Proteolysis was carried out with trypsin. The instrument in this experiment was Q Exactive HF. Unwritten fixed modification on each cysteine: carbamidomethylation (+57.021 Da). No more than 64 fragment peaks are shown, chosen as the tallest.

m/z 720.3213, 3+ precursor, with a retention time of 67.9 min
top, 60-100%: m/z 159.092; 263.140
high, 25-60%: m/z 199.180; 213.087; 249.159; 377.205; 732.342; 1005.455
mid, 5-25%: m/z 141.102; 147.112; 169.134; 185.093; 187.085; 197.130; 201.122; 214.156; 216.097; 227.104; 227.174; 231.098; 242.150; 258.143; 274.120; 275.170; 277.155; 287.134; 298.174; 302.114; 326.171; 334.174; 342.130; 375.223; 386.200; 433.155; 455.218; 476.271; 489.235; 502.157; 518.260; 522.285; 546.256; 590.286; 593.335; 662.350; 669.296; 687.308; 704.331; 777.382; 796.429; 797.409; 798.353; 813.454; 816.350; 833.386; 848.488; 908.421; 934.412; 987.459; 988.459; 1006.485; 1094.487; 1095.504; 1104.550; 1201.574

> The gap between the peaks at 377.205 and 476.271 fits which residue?
gap=99.066; residue=valine (V); residue mass=99.068

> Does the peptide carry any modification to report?
Modifications to report: none.

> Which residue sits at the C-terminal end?
K, lysine.

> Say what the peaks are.
immonium W (159.092), a2 (249.159), y3 (377.205), y1 (147.112), y7 (908.421), PDE internal (342.130), y6 (777.382), y4 (476.271), y8 (1094.487), b2 (277.155), y2-H2O (258.143), WMD internal (433.155), y5 (662.350), PDEC internal (502.157)

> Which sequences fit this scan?
1) YISSPDECLWMDWVTEK | 99%